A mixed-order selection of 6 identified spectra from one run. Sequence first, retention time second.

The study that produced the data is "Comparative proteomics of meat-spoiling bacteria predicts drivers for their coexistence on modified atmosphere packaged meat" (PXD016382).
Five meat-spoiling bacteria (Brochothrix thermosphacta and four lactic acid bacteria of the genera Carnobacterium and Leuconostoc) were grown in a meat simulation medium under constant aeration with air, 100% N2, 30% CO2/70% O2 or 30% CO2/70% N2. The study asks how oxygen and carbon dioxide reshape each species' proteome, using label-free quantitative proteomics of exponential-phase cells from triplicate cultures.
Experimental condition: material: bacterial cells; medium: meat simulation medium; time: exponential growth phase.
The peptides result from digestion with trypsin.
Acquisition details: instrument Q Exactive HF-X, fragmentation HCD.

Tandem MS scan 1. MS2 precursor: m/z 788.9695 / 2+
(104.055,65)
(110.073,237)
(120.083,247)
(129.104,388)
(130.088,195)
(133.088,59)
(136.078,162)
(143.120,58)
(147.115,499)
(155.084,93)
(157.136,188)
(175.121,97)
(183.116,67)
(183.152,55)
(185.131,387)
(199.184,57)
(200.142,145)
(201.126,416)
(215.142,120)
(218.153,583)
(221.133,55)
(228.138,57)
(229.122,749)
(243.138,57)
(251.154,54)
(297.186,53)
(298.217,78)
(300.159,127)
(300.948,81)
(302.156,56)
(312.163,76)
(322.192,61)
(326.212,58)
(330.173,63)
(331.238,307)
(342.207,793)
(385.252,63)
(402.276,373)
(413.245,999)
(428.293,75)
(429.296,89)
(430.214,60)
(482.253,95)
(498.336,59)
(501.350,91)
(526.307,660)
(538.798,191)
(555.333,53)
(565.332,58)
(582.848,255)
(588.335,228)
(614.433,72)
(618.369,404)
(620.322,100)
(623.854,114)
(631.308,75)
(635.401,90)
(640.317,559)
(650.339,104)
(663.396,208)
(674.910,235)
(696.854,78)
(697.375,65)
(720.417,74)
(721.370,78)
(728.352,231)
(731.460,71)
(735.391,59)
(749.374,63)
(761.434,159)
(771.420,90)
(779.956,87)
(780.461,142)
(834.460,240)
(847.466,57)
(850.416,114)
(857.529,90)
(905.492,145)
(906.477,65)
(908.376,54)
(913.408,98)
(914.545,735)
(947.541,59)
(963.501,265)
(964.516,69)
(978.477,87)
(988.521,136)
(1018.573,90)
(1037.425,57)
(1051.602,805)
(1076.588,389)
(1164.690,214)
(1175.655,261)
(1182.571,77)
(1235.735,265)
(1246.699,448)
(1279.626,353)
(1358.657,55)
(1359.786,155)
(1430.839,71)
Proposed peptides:
- DLIALHGNELVALAK (0.99)
Peaks accounted for: {"y1+ +K": 147.115, "y2+ +A": 218.153, "y3+ +L": 331.238, "y4+ +A": 402.276, "y5+ +V": 501.350, "y6+ +L": 614.433, "y8+ +NE": 857.529, "y9+ +G": 914.545, "y10+ +H": 1051.602, "y10++": 526.307, "y11+ +L": 1164.690, "y11++": 582.848, "y12+ +A": 1235.735, "y12++": 618.369, "y13++ +I": 674.910, "y14++ +L": 731.460, "b2+ +DL": 229.122, "b3+ +I": 342.207, "b4+ +A": 413.245, "b6+ +LH": 663.396, "b7+ +G": 720.417, "b8+ +N": 834.460, "b9+ +E": 963.501, "b9++": 482.253, "b10+ +L": 1076.588, "b10++": 538.798, "b11+ +V": 1175.655, "b11++": 588.335, "b12+ +A": 1246.699, "b12++": 623.854, "b13+ +L": 1359.786, "y1-H2O+": 129.104, "y1-NH3+": 130.088, "y2-H2O+": 200.142, "y4-NH3+": 385.252, "a2+": 201.126, "a6+": 635.401, "prec-H2O++": 779.956, "prec-NH3++": 780.461, "internal IA-CO": 157.136, "internal IA": 185.131, "internal EL-CO": 215.142, "internal EL": 243.138, "internal LH": 251.154, "internal LIA": 298.217, "internal ALH": 322.192, "imm. H": 110.073}
RT: 54.7 min

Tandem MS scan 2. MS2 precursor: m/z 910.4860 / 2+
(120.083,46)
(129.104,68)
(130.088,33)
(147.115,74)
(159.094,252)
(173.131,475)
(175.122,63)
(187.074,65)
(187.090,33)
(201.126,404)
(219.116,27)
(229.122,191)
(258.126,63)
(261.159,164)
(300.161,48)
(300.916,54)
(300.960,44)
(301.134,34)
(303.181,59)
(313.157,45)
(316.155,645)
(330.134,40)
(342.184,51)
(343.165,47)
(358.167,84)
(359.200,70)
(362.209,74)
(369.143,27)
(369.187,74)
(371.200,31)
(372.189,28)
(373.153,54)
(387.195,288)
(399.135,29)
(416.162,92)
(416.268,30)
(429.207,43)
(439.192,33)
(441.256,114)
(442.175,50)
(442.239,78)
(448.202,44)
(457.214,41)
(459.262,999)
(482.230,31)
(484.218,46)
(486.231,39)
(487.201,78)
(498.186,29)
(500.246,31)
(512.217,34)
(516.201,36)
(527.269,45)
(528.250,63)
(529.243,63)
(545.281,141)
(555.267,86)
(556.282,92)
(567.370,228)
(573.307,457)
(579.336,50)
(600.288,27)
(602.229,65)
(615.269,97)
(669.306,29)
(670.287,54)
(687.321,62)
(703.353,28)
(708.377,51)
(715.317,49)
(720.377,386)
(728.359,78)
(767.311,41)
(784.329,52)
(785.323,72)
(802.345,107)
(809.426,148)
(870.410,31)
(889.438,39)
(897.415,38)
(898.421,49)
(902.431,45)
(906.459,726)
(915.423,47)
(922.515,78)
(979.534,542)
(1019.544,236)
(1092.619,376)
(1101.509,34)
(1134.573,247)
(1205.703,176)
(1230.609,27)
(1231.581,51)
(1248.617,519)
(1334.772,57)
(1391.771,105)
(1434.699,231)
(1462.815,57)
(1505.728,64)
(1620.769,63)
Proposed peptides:
- VEEAGEILGLTEYLQR (0.99)
Peaks accounted for: {"y1+ +R": 175.122, "y2+ +Q": 303.181, "y3+ +L": 416.268, "y4+ +Y": 579.336, "y5+ +E": 708.377, "y6+ +T": 809.426, "y7+ +L": 922.515, "y8+ +G": 979.534, "y9+ +L": 1092.619, "y10+ +I": 1205.703, "y12+ +GE": 1391.771, "y13+ +A": 1462.815, "b2+ +VE": 229.122, "b3+ +E": 358.167, "b4+ +A": 429.207, "b5+ +G": 486.231, "b6+ +E": 615.269, "b7+ +I": 728.359, "a2+": 201.126, "internal GEI": 300.161, "internal EEA": 330.134, "internal AGEI": 371.200}
Probably co-isolated: SLDAWNDIWFNPTNK, charge 2, m/z 910.94; its peaks: y1+ 147.115, y2+ 261.159, b3+ 316.155, y3+ 362.209, b4+ 387.195, y4+ 459.262, y5+ 573.307, b6+ 687.321, y6+ 720.377, b7+ 802.345, y7+ 906.459, y8+ 1019.544, b9+ 1101.509, y9+ 1134.573, y10+ 1248.617, y11+ 1434.699, y12+ 1505.728, y13+ 1620.769
RT: 60.3 min

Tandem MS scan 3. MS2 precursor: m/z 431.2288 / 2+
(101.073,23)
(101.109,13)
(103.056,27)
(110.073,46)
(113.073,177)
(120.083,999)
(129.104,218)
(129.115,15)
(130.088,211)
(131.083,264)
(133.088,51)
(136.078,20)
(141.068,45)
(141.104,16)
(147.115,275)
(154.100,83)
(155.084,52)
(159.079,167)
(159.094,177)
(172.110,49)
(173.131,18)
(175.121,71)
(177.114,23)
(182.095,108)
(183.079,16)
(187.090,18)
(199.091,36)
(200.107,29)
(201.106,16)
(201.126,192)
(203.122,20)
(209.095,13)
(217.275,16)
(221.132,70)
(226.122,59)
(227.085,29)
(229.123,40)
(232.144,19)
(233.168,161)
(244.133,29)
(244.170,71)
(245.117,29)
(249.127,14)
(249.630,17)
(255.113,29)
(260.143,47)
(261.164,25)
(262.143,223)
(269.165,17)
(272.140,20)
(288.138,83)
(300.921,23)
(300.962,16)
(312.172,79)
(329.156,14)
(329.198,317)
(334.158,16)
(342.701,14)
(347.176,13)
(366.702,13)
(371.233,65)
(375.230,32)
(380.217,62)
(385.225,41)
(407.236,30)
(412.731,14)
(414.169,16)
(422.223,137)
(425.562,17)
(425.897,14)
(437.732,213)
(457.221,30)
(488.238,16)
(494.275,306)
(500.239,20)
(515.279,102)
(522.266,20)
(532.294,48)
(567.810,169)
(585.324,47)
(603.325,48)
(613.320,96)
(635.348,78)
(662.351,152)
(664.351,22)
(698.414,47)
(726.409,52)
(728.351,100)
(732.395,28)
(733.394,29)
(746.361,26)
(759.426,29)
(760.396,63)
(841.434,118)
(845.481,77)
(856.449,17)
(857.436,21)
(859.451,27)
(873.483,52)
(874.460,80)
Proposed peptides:
- QAFWPGR (0.95)
Peaks accounted for: {"y1+ +R": 175.121, "y2+ +G": 232.144, "y3+ +P": 329.198, "y4+ +W": 515.279, "y5+ +F": 662.351, "y6+ +A": 733.394, "b2+ +QA": 200.107, "b3+ +F": 347.176, "y3-NH3+": 312.172, "y4-NH3++": 249.630, "b2-H2O+": 182.095, "b2-NH3+": 183.079, "a1+": 101.073, "a2+": 172.110, "prec-H2O++": 422.223, "internal FWPG": 488.238, "imm. F": 120.083, "imm. R": 129.115, "imm. W": 159.094}
Probably co-isolated: GTFLDRPMIDK, charge 3, m/z 431.57; its peaks: y1+ 147.115, b2+ 159.079, y2+ 262.143, y3+ 375.230, y5+ 603.325, y6+ 759.426, y7+ 874.460
RT: 41.8 min

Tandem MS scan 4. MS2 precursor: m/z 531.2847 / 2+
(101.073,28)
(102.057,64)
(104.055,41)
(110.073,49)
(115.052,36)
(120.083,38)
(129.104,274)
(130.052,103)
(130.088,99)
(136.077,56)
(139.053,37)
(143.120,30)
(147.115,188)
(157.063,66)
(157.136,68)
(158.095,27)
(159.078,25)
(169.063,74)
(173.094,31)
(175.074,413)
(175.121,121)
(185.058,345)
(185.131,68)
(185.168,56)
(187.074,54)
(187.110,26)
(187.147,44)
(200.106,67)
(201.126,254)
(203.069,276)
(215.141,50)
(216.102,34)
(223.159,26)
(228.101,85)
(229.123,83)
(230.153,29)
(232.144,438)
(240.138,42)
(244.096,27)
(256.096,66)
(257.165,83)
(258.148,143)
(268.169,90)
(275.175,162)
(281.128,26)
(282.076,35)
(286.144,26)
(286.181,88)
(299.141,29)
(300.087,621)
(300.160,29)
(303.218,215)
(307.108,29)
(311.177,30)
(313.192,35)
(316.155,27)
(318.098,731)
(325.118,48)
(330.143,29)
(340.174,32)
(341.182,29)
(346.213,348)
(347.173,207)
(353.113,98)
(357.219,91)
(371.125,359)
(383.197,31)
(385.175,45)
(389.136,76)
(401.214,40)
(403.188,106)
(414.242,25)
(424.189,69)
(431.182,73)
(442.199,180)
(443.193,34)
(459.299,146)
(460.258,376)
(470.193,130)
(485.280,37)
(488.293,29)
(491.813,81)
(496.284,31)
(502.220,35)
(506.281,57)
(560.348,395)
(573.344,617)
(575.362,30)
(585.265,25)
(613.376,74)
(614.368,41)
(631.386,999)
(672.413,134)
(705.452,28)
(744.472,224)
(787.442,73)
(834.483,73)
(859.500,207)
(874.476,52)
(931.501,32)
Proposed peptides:
- DSDIATIAQK (0.99)
Peaks accounted for: {"y1+ +K": 147.115, "y2+ +Q": 275.175, "y3+ +A": 346.213, "y4+ +I": 459.299, "y5+ +T": 560.348, "y6+ +A": 631.386, "y7+ +I": 744.472, "y8+ +D": 859.500, "b2+ +DS": 203.069, "b3+ +D": 318.098, "b4+ +I": 431.182, "b5+ +A": 502.220, "y1-H2O+": 129.104, "y1-NH3+": 130.088, "y2-H2O+": 257.165, "y2-NH3+": 258.148, "y6-H2O+": 613.376, "b2-H2O+": 185.058, "b3-H2O+": 300.087, "b6-H2O+": 585.265, "a2+": 175.074, "a4+": 403.188, "internal IA-CO": 157.136, "internal AT": 173.094, "internal IA": 185.131, "internal TI-CO": 187.147, "internal AQ": 200.106, "internal DI-CO": 201.126, "internal TI": 215.141, "internal DI": 229.123, "internal IAT-H2O": 268.169, "internal IAT": 286.181, "internal DIA": 300.160, "internal IAQ": 313.192, "internal SDI": 316.155, "internal ATIA": 357.219, "internal TIAQ": 414.242, "imm. Q": 101.073}
RT: 35.4 min

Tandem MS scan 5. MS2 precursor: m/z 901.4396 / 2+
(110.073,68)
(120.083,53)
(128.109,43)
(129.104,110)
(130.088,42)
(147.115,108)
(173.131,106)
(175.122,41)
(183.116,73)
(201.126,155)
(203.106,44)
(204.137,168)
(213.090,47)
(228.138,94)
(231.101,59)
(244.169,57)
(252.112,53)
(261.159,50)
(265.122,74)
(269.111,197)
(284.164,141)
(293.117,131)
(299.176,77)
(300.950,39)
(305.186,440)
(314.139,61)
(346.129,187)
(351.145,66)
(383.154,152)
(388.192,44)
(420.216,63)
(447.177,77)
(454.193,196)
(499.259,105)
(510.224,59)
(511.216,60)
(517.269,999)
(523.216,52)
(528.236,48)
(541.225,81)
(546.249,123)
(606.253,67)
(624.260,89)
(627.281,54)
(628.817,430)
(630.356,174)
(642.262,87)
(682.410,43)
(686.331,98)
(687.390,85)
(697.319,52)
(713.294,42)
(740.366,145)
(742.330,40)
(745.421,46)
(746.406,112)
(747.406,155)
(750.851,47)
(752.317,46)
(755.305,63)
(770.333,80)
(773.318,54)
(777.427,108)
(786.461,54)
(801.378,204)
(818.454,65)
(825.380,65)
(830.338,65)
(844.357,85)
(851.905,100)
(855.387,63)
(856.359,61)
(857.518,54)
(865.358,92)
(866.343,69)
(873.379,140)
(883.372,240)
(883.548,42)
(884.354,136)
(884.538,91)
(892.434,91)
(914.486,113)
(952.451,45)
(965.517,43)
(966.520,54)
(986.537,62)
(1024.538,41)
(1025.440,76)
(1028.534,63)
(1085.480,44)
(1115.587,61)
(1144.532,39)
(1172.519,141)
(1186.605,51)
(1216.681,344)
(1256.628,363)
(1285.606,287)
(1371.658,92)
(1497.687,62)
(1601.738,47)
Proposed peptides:
- VTTEDPMNHFLPDTGK (0.99)
Peaks accounted for: {"y1+ +K": 147.115, "y2+ +G": 204.137, "y3+ +T": 305.186, "y4+ +D": 420.216, "y5+ +P": 517.269, "y6+ +L": 630.356, "y7+ +F": 777.427, "y8+ +H": 914.486, "y9+ +N": 1028.534, "y11+ +PM": 1256.628, "y11++": 628.817, "y12+ +D": 1371.658, "y12++": 686.331, "y13++ +E": 750.851, "y14+ +T": 1601.738, "y14++": 801.378, "y15++ +T": 851.905, "b2+ +VT": 201.126, "b5+ +TED": 546.249, "b10+": 1172.519, "b11+ +L": 1285.606, "b13+ +PD": 1497.687, "y1-H2O+": 129.104, "y1-NH3+": 130.088, "y5-H2O+": 499.259, "b2-H2O+": 183.116, "b3-H2O+": 284.164, "b5-H2O+": 528.236, "a2+": 173.131, "a10+": 1144.532, "prec-H2O++": 892.434, "internal TT": 203.106, "internal DP": 213.090, "internal TE": 231.101, "internal NH": 252.112, "internal PDT": 314.139, "internal TED": 346.129, "internal MNH": 383.154, "internal TTED": 447.177, "internal PMNHF": 627.281, "internal PMNHFL": 740.366, "imm. H": 110.073, "imm. F": 120.083}
RT: 45.5 min

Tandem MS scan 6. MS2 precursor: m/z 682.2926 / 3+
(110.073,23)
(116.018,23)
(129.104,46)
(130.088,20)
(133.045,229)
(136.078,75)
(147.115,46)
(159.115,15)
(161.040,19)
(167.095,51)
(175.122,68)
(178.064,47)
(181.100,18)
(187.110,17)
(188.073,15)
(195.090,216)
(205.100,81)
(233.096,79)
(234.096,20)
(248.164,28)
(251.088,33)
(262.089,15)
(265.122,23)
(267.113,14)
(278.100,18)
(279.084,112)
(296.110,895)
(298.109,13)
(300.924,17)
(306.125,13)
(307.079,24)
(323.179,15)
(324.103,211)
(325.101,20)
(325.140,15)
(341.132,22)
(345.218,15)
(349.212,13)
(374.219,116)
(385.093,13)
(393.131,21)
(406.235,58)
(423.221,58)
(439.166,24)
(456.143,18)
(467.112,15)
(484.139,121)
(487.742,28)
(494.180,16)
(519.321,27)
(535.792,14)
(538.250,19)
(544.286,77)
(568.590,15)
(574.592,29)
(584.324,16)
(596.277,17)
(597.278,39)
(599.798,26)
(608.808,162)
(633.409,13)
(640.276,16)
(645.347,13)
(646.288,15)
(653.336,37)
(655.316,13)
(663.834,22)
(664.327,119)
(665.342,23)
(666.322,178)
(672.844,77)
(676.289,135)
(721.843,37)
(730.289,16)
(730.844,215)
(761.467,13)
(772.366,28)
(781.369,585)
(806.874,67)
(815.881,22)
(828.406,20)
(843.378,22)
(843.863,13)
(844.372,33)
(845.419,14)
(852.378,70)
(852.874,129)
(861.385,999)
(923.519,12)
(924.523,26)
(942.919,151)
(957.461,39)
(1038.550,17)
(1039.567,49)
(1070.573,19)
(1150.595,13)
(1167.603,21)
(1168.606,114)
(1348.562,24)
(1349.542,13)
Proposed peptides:
- C[+57.0215]YC[+57.0215]TEDELEAERDAQR (0.99)
Peaks accounted for: {"y1+ +R": 175.122, "y3+ +AQ": 374.219, "y5+ +RD": 645.347, "y5++": 323.179, "y7++ +AE": 423.221, "y8++ +E": 487.742, "y9++ +L": 544.286, "y10++ +E": 608.808, "y11++ +D": 666.322, "y12++ +E": 730.844, "y13++ +T": 781.369, "y14++ +C[+57.0215]": 861.385, "y14+++": 574.592, "y15++ +Y": 942.919, "b2+ +C[+57.0215]Y": 324.103, "b3+ +C[+57.0215]": 484.139, "y7-NH3+": 828.406, "y10-H2O++": 599.798, "y12-H2O++": 721.843, "y13-H2O++": 772.366, "y14-H2O++": 852.378, "y14-NH3++": 852.874, "a1+": 133.045, "a2+": 296.110, "a3+": 456.143, "prec-H2O+++": 676.289, "internal C[+57.0215]T-CO": 234.096, "internal C[+57.0215]T": 262.089, "imm. Y": 136.078}
Probably co-isolated: GHEDYQIIGTTK, charge 2, m/z 681.35; its peaks: y1+ 147.115, b2+ 195.090, y2+ 248.164, y3+ 349.212, y4+ 406.235, b4+ 439.166, y5+ 519.321, b6+ 730.289, b7+ 843.378, y10+ 1167.603
RT: 34.1 min